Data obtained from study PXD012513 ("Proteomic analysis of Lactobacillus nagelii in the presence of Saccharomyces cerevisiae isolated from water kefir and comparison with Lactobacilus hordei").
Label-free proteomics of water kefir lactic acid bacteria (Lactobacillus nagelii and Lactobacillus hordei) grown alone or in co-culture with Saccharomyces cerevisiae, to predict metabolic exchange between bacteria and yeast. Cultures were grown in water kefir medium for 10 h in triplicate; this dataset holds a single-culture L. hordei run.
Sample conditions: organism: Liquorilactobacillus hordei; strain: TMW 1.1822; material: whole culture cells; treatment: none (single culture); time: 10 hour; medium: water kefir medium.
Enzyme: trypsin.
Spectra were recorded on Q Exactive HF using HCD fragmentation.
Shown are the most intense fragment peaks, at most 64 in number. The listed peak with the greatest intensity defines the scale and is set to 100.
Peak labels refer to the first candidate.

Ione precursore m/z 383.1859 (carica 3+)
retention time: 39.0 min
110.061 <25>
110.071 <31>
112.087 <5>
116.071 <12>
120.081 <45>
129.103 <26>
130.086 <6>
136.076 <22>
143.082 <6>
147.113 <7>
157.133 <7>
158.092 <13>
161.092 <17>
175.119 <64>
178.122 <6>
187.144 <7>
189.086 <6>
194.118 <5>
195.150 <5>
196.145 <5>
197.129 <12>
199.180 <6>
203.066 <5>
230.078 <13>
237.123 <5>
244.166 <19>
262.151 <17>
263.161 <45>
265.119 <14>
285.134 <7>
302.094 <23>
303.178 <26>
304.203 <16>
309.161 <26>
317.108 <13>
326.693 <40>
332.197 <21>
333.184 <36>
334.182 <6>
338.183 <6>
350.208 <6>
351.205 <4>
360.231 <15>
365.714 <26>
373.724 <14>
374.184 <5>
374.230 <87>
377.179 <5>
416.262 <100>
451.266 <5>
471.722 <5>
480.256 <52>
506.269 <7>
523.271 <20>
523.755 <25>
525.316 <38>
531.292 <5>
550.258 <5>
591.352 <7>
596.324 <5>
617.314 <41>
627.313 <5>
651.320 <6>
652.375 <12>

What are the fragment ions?
mz,ion
175.12,y1 +R
333.18,y3 +SA
480.26,y4 +F
617.31,y5 +H
309.16,y5++
523.76,y9++
189.09,b2 +TS
158.09,y1-NH3
471.72,y8-NH3++
161.09,a2
377.18,precursor-H2O+++
317.11,int(SDN)
110.07,imm H
112.09,imm R-NH3
120.08,imm F

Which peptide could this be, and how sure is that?
1. TSDNLHFSAR (confidence 0.99)

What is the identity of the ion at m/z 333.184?
The signal at m/z 333.184 is annotated y3: the last 3 residues (SAR), charge 1+.

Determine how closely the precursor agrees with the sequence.
Calculation gives m/z 383.1879, hence an error of -5.1 ppm.

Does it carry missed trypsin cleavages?
Count: 0.